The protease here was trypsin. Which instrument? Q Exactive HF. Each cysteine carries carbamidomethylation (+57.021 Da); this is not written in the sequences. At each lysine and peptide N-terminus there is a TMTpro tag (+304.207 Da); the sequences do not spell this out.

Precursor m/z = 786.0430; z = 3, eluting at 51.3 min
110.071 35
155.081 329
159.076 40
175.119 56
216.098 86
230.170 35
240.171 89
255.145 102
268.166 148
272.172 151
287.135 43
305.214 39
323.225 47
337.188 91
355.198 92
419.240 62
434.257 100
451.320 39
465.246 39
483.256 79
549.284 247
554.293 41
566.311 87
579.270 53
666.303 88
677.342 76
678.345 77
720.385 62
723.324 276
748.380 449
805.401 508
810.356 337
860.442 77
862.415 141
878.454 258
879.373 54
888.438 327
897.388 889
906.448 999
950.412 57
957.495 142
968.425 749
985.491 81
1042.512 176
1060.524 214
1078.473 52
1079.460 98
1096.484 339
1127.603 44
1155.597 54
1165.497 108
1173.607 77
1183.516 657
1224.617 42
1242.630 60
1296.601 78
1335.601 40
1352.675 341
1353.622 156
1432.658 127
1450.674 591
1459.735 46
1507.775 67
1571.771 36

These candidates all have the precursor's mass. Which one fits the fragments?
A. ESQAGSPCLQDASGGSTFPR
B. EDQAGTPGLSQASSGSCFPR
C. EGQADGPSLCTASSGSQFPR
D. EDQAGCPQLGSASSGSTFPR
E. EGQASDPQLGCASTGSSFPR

B, peptide EDQAGTPGLSQASSGSCFPR. For the b and y ions, the match counts are 5 for A, 23 for B, 6 for C, 8 for D and 4 for E.

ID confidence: 0.99
Peak labels: 906.448 is b6, 897.388 is y8, 968.425 is y9, 1183.516 is y11, 1450.674 is y14, 805.401 is b5, 748.380 is b4, 1096.484 is y10, 810.356 is y7, 155.081 is int. PG, 888.438 is b6-18, 723.324 is y6, 878.454 is a6, 549.284 is b2, 1060.524 is b8, 1042.512 is b8-18, 1353.622 is y13, 272.172 is y2, 268.166 is int. PGL, 1432.658 is y14-18, 1165.497 is y11-18, 255.145 is y2-17, 434.257 is b1, 1079.460 is y10-17, 355.198 is int. PGLS, 666.303 is y5, 216.098 is int. SQ, 985.491 is b7-18, 483.256 is int. PGLSQ, 1296.601 is y12, 1173.607 is b9, 677.342 is b3, 720.385 is a4, 419.240 is y3, 1242.630 is b10-18, 950.412 is y9-18, 175.119 is y1, 879.373 is y8-18, 1155.597 is b9-18, 579.270 is y4, 1078.473 is y10-18, 1459.735 is b12, 287.135 is int. SQA, 554.293 is int. PGLSQA, 1335.601 is y13-18, 159.076 is int. GT, 305.214 is tag ion